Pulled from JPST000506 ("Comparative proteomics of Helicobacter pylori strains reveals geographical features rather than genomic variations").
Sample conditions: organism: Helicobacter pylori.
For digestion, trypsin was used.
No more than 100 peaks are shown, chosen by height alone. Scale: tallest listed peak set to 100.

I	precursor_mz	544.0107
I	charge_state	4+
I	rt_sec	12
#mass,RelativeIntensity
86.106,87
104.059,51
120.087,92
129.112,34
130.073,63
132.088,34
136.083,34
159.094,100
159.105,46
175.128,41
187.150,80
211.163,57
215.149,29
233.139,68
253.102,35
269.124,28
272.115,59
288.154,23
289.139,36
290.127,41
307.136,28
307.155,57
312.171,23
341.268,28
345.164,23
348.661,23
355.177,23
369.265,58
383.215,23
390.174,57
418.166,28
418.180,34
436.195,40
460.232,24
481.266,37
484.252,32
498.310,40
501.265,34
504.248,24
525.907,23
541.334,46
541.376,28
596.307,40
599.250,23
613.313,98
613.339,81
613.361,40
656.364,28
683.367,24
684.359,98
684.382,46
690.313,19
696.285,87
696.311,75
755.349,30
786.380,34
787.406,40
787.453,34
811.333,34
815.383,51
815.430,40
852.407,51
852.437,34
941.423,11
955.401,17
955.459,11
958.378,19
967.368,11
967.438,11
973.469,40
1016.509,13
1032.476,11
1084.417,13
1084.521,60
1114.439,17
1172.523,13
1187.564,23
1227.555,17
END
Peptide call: RVLEDAMWTLFDPYEC(cam)K
Confidence in the match: 99%
PTMs: carbamidomethylation on C16
Theoretical neutral mass: 2172.0020 Da
Mass error: +5.4 ppm
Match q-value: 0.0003
From protein: Ribonucleoside-diphosphate reductase subunit alpha (nrdA, P55982)
Residues: 337-353
Species: Helicobacter pylori
Observed mass: 2172.014 Da
Order not fixed by the main ion series: R1-L3, T9-L10, C16-K17
Annotated peaks:
129.112  a1
159.094  imm W
289.139  y2-18
290.127  y2-17
307.136  y2
341.268  a3
348.661  y5^2
369.265  b3
390.174  PYE internal
418.180  y3-18
436.195  y3
481.266  b4-17
498.310  b4
501.265  b8^2
596.307  b5-17
599.250  y4
613.339  b5
684.359  b6
696.311  y5
811.333  y6
815.430  b7
958.378  y7
1084.521  b9-18
1172.523  y9